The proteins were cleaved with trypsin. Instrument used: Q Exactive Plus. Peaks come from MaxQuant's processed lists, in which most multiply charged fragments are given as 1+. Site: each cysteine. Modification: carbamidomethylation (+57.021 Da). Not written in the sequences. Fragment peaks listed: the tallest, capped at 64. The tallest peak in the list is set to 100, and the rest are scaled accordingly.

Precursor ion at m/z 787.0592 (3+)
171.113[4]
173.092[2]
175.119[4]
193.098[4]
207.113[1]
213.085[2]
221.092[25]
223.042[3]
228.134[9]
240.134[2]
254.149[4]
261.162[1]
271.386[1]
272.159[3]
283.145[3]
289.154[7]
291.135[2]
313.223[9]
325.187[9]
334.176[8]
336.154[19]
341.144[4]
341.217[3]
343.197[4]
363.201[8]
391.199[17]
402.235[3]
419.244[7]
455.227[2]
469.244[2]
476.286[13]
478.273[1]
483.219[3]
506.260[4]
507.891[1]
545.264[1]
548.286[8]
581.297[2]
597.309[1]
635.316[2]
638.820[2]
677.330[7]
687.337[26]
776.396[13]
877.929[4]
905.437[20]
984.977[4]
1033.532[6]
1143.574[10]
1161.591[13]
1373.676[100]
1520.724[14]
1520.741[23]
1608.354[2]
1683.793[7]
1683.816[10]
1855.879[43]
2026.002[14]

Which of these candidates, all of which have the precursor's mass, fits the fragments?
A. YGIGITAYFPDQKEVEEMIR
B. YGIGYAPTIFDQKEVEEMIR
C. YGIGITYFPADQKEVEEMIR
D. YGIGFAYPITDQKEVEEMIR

Answer A: YGIGITAYFPDQKEVEEMIR. Matching the b and y ions to the spectrum gives 21 for A, 15 for B, 17 for C and 15 for D.

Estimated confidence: very high, 99%
What each peak is: int. GI (171.113); int. TA (173.092); y(1) (175.119); a(2) (193.098); int. PD (213.085); b(2) (221.092); int. GIG (228.134); int. GIT-H2O (254.149); int. GIT (272.159); b(3) (334.176); int. TAY (336.154); int. PDQ (341.144); int. GIGI (341.217); int. GITA (343.197); a(4) (363.201); b(4) (391.199); y(3) (419.244); int. PDQK (469.244); y(4) (548.286); y(9)²⁺ (581.297); y(10)²⁺ (638.820); y(5) (677.330); y(11)²⁺ (687.337); y(6) (776.396); y(14)²⁺ (877.929); y(7) (905.437); y(16)²⁺ (984.977); y(8) (1033.532); y(9)-H2O (1143.574); y(9) (1161.591); y(11) (1373.676); y(12) (1520.741); y(13) (1683.816); y(15) (1855.879); y(17) (2026.002)